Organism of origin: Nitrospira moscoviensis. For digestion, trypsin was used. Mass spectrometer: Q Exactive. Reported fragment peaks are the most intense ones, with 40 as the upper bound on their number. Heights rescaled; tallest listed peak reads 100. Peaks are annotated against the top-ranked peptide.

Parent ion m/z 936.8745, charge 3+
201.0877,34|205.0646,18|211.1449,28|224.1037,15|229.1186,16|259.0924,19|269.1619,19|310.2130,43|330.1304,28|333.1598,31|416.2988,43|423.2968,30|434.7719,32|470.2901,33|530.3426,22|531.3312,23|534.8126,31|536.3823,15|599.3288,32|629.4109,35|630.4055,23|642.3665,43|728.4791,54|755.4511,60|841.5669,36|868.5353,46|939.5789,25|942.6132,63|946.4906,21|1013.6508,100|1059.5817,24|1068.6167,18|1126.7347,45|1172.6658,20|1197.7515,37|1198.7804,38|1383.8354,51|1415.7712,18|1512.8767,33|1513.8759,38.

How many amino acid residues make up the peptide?
It contains 26 residues.

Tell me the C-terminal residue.
Residue: arginine (R).

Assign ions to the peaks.
mz,ion
201.0877,internal AE
205.0646,b2
211.1449,internal PL
229.1186,internal EV
259.0924,internal EE
269.1619,b3-CH4SO
310.2130,internal PLV
330.1304,internal AEE
333.1598,b3
416.2988,y3
423.2968,internal PLVI
434.7719,b8++
470.2901,b9++
530.3426,y4
534.8126,b10++
536.3823,internal PLVII
599.3288,b11++
629.4109,y5
642.3665,b6
728.4791,y6
755.4511,b7
841.5669,y7
868.5353,b8
939.5789,b9
942.6132,y8
1013.6508,y9
1068.6167,b10
1126.7347,y10
1383.8354,y13
1512.8767,y14
1513.8759,y14 iso1

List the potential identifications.
#1 M[Oxidation]GKPLVIIAEEVEGEALATLVVNKLR: very strong

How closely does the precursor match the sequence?
A theoretical m/z of 936.8683 puts the error at +6.6 ppm.